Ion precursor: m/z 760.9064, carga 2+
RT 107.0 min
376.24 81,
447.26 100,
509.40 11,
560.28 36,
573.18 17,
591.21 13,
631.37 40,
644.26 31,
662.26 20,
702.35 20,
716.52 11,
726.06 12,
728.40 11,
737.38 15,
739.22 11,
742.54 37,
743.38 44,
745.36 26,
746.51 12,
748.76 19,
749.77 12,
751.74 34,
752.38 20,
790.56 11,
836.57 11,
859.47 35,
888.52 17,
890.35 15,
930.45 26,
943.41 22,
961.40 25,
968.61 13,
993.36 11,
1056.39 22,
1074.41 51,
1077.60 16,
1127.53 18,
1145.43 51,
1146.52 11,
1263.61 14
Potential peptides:
  EQADFAVEALAK[TMT6plex], probability 90%
Modified residues: a TMT 6/10/11-plex tag on K12
Monoisotopic mass: 1519.8085 Da
Precursor mass error: -6.7 ppm
Intensity explained: 72%
Cleavages seen: 8 of 11
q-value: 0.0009
Neutral mass: 1519.798 Da
Explained peaks:
376.24 81 "y1+",
447.26 100 "y2+",
509.40 11 "?",
560.28 36 "y3+",
573.18 17 "b5-H2O+",
591.21 13 "b5+",
631.37 40 "y4+",
644.26 31 "b6-H2O+",
662.26 20 "b6+",
702.35 20 "?",
716.52 11 "?",
726.06 12 "?",
728.40 11 "?",
737.38 15 "?",
739.22 11 "?",
742.54 37 "?",
743.38 44 "y5-NH3+ or b7-H2O+",
745.36 26 "?",
746.51 12 "?",
748.76 19 "?",
749.77 12 "?",
751.74 34 "precursor-H2O++",
752.38 20 "?",
790.56 11 "?",
836.57 11 "?",
859.47 35 "y6+",
888.52 17 "?",
890.35 15 "b8+",
930.45 26 "y7+",
943.41 22 "b9-H2O+",
961.40 25 "b9+",
968.61 13 "?",
993.36 11 "?",
1056.39 22 "b10-H2O+",
1074.41 51 "b10+",
1077.60 16 "y8+",
1127.53 18 "b11-H2O+",
1145.43 51 "b11+",
1146.52 11 "b11+ isotope",
1263.61 14 "y10+"

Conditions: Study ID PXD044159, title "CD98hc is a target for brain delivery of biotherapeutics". Organism(s): Homo sapiens. Proteins were digested with trypsin. The peptide ions were fragmented by CID; the mass spectrometer was Orbitrap Fusion. Low-resolution MS/MS; allow 0.5 m/z on fragment masses.